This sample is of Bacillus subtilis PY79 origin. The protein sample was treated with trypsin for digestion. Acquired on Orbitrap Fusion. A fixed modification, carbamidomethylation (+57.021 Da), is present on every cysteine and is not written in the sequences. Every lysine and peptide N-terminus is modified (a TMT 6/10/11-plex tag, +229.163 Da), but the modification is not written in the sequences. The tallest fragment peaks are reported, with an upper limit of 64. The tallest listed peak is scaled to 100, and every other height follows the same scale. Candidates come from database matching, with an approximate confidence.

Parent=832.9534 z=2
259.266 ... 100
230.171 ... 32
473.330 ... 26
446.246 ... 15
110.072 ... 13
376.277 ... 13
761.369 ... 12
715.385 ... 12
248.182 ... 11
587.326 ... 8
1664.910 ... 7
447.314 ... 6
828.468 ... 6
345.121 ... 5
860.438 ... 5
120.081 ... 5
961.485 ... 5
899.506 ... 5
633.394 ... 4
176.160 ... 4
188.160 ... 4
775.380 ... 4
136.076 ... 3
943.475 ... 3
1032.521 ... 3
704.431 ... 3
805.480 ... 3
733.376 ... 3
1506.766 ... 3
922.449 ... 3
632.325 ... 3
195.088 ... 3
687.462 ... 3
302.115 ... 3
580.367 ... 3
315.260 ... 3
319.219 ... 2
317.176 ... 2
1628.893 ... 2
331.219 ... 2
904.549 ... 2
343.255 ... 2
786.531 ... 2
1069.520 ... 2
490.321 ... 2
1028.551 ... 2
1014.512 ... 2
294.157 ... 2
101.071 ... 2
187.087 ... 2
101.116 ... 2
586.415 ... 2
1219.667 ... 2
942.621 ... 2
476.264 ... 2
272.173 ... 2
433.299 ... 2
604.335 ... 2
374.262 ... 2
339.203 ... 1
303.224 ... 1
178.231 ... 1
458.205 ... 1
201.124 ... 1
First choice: TDWEVTAWAK
Reliability: 0.99
Could also be: none in contention
Precursor error: -3.2 ppm | Protein match: Imidazole glycerol phosphate synthase subunit HisF (hisF, O34727) | Position in protein: 151-160 | Neutral mass: 1663.892 Da | Order not fixed by the main ion series: none
Interpreted peaks: 376.277: y1, 447.314: y2, 633.394: y3, 704.431: y4, 805.480: y5, 904.549: y6, 1219.667: y8, 331.219: b1, 446.246: b2, 632.325: b3, 761.369: b4, 860.438: b5, 961.485: b6, 1032.521: b7, 943.475: b6-H2O, 1014.512: b7-H2O, 303.224: a1, 604.335: a3, 733.376: a4, 1664.910: parent, 230.171: cleaved tag